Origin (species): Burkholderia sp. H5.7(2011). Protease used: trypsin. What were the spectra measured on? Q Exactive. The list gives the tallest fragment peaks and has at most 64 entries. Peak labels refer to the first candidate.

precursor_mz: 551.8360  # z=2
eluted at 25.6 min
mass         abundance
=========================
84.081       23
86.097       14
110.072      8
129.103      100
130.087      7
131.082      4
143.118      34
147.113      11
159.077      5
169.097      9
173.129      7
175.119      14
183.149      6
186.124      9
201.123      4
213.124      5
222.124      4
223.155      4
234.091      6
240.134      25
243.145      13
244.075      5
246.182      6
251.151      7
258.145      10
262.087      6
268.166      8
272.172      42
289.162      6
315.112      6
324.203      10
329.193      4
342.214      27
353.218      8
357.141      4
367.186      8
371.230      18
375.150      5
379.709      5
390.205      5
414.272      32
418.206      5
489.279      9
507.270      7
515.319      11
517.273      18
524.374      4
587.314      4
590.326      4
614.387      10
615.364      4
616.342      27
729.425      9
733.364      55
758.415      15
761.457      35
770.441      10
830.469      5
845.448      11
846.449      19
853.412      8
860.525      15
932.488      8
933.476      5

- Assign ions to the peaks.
  y1 at 147.113, y2 at 246.182, y4 at 414.272, y5 at 515.319, y6 at 614.387, y7 at 761.457, y8 at 860.525, b3 at 243.145, b4 at 342.214, b5 at 489.279, y1-H2O at 129.103, y1-NH3 at 130.087, b4-H2O at 324.203, internal-PAV at 268.166, imm. K-NH3 at 84.081

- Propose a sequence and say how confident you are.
  GGKVFVTPAVK 0.99